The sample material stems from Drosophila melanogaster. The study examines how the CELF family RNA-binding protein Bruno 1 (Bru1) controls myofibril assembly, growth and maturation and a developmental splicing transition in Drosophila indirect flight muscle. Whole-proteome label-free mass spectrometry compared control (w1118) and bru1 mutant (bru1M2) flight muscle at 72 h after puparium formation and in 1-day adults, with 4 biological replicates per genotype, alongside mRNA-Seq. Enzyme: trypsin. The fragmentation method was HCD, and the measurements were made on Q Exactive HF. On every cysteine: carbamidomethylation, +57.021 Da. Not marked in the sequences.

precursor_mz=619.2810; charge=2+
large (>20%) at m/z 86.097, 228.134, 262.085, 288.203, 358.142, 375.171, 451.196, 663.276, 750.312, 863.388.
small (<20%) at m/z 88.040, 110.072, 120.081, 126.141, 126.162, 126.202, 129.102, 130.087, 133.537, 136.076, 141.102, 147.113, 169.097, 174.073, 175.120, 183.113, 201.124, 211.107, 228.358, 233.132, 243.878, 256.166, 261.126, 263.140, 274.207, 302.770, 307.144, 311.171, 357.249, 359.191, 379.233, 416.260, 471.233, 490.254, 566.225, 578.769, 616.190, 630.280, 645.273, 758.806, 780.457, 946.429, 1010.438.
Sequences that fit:
#1 LNM(+15.99)LSPDGSCK (secure)
Calculated mass: 1236.5479 Da
Neutral mass: 1236.547 Da
Annotation: 147.113 = y1, 307.144 = y2, 451.196 = y4, 566.225 = y5, 663.276 = y6, 750.312 = y7, 863.388 = y8, 1010.438 = y9, 228.134 = b2, 375.171 = b3, 129.102 = y1-H2O, 130.087 = y1-NH3, 645.273 = y6-H2O, 946.429 = y9-CH4SO, 211.107 = b2-NH3, 311.171 = b3-CH4SO, 358.142 = b3-NH3, 471.233 = b4-NH3, 183.113 = int(LS-H2O), 201.124 = int(LS), 233.132 = int(M(+15.99)L-CO), 261.126 = int(M(+15.99)L), 262.085 = int(NM(+15.99)), 86.097 = immonium L/I, 88.040 = immonium D